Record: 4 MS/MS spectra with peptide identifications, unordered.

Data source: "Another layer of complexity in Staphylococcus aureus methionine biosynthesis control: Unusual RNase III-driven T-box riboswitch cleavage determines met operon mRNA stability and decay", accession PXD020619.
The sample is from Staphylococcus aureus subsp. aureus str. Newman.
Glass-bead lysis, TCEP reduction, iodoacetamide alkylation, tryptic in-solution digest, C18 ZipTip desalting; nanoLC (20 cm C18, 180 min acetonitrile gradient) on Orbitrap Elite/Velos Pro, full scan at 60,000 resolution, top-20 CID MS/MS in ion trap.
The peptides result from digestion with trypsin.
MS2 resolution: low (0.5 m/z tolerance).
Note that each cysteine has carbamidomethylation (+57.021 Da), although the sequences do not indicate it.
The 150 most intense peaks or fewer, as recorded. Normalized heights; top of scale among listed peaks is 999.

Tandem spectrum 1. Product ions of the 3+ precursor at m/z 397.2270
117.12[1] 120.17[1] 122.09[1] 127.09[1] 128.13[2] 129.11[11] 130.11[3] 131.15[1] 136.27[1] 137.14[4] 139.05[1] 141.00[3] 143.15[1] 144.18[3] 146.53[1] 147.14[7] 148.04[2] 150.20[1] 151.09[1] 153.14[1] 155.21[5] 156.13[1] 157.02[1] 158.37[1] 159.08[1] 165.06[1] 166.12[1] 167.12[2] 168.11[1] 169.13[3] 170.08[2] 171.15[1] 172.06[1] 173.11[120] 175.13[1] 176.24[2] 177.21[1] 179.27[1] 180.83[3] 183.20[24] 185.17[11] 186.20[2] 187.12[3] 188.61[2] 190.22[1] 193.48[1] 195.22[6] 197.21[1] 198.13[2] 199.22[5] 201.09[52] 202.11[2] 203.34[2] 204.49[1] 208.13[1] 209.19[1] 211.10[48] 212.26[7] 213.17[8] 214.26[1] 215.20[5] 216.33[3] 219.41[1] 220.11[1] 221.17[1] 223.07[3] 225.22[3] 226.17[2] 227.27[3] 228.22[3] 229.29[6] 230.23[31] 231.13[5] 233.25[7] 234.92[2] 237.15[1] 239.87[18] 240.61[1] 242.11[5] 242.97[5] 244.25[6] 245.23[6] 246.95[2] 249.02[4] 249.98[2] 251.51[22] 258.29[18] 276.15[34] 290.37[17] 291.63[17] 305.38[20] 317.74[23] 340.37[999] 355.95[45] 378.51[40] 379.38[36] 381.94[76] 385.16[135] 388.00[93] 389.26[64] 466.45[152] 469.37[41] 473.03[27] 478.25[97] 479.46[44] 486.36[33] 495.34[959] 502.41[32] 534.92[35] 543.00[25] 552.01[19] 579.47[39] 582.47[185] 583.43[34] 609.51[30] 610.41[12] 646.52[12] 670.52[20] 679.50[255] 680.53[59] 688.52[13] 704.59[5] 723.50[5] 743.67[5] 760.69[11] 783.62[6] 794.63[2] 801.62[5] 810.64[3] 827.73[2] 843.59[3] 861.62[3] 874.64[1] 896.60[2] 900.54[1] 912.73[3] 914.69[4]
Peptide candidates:
#1 SLTKEELIEK [0.99]
Formula: C52H92N12O19
Theoretical neutral mass: 1188.6602 Da
Error: -0.8 ppm
Backbone bonds with an ion: 4 of 9
Protein match: mevalonate kinase (mvaK1, A0A0H3KEQ1)
Protein's organism: Staphylococcus aureus
Observed mass: 1188.659 Da
Peak assignments: 276.15 is y2; 389.26 is y3; 502.41 is y4; 495.34 is y8++; 201.09 is b2; 486.36 is y8-H2O++; 543.00 is y9-H2O++; 183.20 is b2-H2O; 173.11 is a2

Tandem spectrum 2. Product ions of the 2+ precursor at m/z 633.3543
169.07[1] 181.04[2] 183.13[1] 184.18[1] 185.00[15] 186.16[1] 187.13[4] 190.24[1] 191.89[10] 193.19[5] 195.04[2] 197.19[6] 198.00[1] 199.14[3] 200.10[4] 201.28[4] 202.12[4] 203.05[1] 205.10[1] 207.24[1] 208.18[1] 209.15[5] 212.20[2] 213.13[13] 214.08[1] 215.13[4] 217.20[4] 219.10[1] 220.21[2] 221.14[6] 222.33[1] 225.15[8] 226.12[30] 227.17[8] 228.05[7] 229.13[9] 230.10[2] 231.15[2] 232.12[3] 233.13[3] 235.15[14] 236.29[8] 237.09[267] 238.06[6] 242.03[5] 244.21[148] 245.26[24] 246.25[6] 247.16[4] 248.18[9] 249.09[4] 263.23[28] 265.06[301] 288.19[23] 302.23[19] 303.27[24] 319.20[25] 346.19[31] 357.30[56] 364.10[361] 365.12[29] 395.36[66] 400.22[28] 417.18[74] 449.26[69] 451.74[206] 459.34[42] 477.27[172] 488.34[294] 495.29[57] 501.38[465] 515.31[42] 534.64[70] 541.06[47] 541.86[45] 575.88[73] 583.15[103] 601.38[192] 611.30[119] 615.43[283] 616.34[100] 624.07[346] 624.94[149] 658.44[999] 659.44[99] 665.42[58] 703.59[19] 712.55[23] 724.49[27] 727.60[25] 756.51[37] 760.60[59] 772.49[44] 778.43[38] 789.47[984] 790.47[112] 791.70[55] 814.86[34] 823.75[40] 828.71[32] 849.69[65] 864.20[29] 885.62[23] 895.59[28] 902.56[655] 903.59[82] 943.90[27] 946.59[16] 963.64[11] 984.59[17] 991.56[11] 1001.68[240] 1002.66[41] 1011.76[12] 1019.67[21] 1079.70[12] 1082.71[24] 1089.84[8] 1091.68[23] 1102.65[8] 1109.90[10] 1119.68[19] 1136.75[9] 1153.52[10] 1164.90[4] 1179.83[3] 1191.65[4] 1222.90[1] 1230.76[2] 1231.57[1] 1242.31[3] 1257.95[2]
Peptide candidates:
#1 TYVIMGIANKR [0.99]
Formula: C56H96N16O15S
Theoretical neutral mass: 1264.6962 Da
Error: -1.7 ppm
Backbone bonds with an ion: 10 of 10
Protein match: Enoyl-[acyl-carrier-protein] reductase [NADPH] (NWMN_0881, A0A0H3K7V7)
Protein's organism: Staphylococcus aureus
Observed mass: 1264.694 Da
Peak assignments: 303.27 is y2; 417.18 is y3; 488.34 is y4; 601.38 is y5; 658.44 is y6; 789.47 is y7; 395.36 is y7++; 902.56 is y8; 451.74 is y8++; 1001.68 is y9; 501.38 is y9++; 583.15 is y10++; 265.06 is b2; 364.10 is b3; 477.27 is b4; 665.42 is b6; 778.43 is b7; 1091.68 is b10; 400.22 is y3-NH3; 772.49 is y7-NH3; 346.19 is b3-H2O; 459.34 is b4-H2O; 237.09 is a2; 449.26 is a4; 624.07 is prec-H2O++; 365.12 is b3 M+1; 659.44 is y6 M+1; 790.47 is y7 M+1; 903.59 is y8 M+1; 1002.66 is y9 M+1

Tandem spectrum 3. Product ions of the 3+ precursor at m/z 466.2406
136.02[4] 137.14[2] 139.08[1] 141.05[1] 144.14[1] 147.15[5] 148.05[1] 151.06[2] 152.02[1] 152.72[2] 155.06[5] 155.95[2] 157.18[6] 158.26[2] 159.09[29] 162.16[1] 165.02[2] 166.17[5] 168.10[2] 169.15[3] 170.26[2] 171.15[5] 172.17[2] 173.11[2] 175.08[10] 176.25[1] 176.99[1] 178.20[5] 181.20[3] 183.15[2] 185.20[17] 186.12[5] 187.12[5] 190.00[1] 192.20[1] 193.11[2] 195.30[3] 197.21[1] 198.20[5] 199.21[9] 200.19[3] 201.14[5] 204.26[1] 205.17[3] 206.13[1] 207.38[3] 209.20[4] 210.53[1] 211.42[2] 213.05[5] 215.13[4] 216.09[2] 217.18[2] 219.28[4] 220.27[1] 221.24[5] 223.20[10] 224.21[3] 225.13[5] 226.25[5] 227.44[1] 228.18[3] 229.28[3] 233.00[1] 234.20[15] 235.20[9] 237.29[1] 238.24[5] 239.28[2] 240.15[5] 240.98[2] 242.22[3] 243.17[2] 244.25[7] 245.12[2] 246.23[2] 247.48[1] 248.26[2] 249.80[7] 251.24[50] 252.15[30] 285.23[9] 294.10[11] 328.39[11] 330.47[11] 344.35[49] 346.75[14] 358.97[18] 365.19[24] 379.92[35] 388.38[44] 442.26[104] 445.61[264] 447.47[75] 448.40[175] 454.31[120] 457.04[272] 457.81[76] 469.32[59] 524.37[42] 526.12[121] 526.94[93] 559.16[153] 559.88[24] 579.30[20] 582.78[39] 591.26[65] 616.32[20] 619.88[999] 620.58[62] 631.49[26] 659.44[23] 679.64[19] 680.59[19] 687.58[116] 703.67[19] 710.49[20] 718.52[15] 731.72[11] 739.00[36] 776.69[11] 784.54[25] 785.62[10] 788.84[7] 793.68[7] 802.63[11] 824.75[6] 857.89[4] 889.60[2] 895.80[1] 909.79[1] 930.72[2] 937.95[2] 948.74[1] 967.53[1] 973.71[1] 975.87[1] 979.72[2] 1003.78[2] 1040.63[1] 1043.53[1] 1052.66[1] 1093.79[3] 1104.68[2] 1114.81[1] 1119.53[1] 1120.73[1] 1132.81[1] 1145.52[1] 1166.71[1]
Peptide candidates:
#1 GTGEDIHPTTLQK [0.99]
Formula: C59H97N17O22
Theoretical neutral mass: 1395.6994 Da
Error: +0.4 ppm
Backbone bonds with an ion: 6 of 12
Protein match: Ribonuclease R (rnr, A0A0H3KBL1)
Protein's organism: Staphylococcus aureus
Observed mass: 1395.700 Da
Peak assignments: 388.38 is y3; 687.58 is y6; 344.35 is y6++; 469.32 is y8++; 591.26 is y10++; 619.88 is y11++; 447.47 is y12+++; 159.09 is b2; 442.26 is b5-H2O; 445.61 is b9-H2O++

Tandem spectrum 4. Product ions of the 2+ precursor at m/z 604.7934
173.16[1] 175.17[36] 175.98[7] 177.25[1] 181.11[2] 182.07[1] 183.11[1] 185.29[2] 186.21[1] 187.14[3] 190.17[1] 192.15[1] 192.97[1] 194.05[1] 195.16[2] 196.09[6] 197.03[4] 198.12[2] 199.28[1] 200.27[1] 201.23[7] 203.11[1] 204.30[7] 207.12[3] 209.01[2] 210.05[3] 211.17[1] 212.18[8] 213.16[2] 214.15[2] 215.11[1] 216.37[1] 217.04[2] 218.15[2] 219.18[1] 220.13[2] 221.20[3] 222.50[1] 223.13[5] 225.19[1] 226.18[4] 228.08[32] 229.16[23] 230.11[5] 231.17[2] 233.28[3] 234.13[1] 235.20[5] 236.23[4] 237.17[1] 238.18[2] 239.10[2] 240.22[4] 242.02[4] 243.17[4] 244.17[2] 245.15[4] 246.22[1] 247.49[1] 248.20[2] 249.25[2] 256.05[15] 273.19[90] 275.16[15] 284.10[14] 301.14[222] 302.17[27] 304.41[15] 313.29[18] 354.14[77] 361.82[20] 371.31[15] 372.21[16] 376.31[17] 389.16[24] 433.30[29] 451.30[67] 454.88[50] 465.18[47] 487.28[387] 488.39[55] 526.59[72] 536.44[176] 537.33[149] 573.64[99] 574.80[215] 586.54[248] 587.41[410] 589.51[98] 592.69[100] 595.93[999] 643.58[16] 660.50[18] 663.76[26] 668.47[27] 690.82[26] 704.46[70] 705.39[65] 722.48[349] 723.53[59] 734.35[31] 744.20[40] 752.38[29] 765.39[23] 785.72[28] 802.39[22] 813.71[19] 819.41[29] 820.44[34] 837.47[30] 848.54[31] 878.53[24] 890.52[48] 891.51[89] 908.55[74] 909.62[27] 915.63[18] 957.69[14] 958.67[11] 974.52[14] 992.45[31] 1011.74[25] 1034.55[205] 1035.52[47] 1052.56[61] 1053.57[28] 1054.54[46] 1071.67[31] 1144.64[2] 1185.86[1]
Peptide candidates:
#1 HYADDYLRR [0.99]
Formula: C53H77N17O16
Theoretical neutral mass: 1207.5734 Da
Error: -1.0 ppm
Backbone bonds with an ion: 7 of 8
Protein match: Uncharacterized protein (NWMN_2048, A0A0H3KI18)
Protein's organism: Staphylococcus aureus
Observed mass: 1207.572 Da
Peak assignments: 175.17 is y1; 722.48 is y5; 361.82 is y5++; 837.47 is y6; 908.55 is y7; 454.88 is y7++; 1071.67 is y8; 536.44 is y8++; 301.14 is b2; 487.28 is b4; 765.39 is b6; 878.53 is b7; 1034.55 is b8; 589.51 is y4-H2O; 704.46 is y5-H2O; 819.41 is y6-H2O; 820.44 is y6-NH3; 890.52 is y7-H2O; 891.51 is y7-NH3; 1054.54 is y8-NH3; 354.14 is b3-H2O; 273.19 is a2; 595.93 is prec-H2O++; 488.39 is b4 M+1; 723.53 is y5 M+1; 909.62 is y7 M+1; 1035.52 is b8 M+1